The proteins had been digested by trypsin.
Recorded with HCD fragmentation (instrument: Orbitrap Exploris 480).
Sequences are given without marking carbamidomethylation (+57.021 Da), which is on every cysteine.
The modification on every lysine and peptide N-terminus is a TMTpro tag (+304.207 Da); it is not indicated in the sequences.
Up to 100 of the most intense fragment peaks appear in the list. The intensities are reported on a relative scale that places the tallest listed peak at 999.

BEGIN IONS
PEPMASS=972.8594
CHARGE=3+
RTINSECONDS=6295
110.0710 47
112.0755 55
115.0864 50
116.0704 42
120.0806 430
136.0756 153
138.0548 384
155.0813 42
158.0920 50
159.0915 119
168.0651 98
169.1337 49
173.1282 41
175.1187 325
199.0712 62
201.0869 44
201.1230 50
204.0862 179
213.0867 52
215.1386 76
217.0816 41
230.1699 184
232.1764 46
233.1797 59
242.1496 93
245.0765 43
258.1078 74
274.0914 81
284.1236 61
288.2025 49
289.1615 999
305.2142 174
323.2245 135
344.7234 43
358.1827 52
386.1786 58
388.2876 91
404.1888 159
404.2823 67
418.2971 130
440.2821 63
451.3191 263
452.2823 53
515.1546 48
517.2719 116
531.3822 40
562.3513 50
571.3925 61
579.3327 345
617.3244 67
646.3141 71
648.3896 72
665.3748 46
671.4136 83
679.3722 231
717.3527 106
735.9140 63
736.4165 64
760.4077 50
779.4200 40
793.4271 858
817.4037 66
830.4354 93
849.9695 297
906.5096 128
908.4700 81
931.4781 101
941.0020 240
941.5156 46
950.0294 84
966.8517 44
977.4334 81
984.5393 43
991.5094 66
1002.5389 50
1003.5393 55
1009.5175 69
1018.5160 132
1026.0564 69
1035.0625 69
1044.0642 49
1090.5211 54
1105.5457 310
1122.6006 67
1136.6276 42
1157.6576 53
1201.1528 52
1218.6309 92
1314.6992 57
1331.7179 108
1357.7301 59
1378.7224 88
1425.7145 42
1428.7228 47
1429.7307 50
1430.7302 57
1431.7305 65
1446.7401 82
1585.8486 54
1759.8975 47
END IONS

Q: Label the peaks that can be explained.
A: y1 +R = 175.1187, y3 +GG = 289.1615, y4 +N(deam) = 404.1888, y5 +L = 517.2719, y6 +E = 646.3141, y7 +A = 717.3527, y8 +L = 830.4354, y9 +T = 931.4781, y10 +S = 1018.5160, y11 +S = 1105.5457, y12 +L = 1218.6309, y13 +L = 1331.7179, y14 +D = 1446.7401, y17 +AEI = 1759.8975, b4²⁺ = 344.7234, b9 = 1157.6576, b9²⁺ = 579.3327, b11 +AE = 1357.7301, b11²⁺ = 679.3722, b12²⁺ +I = 735.9140, b13 +D = 1585.8486, b13²⁺ = 793.4271, b14²⁺ +L = 849.9695, b15²⁺ +L = 906.5096, b16²⁺ +S = 950.0294, b18²⁺ +ST = 1044.0642, b23²⁺ = 1314.6992, y1-NH3 = 158.0920, y4-H2O = 386.1786, y14-H2O = 1428.7228, b4-NH3 = 671.4136, b16-NH3²⁺ = 941.5156, b17-H2O²⁺ = 984.5393, b18-H2O²⁺ = 1035.0625, parent-H2O³⁺ = 966.8517, internal PG = 155.0813, internal SL-CO = 173.1282, internal AE = 201.0869, internal SL = 201.1230, internal TL = 215.1386, tag ion = 305.2142, b12²⁺ 13C = 736.4165, y14-H2O 13C = 1429.7307, y14-H2O 13C2 = 1430.7302, y14-H2O 13C3 = 1431.7305

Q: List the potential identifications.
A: GGLRPGSLDAEIDLLSSTLAELN(deam)GGR, 99%

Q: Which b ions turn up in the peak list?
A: b4, b9, b11, b12, b13, b14, b15, b16, b18 and b23.

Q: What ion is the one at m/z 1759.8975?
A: Peak m/z 1759.8975 -> y17: the last 17 residues (AEIDLLSSTLAELNGGR), charge 1+.

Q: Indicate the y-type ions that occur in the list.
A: y1, y3, y4, y5, y6, y7, y8, y9, y10, y11, y12, y13, y14 and y17.

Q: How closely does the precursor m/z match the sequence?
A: theoretical_mz=972.8581; error=+1.3 ppm.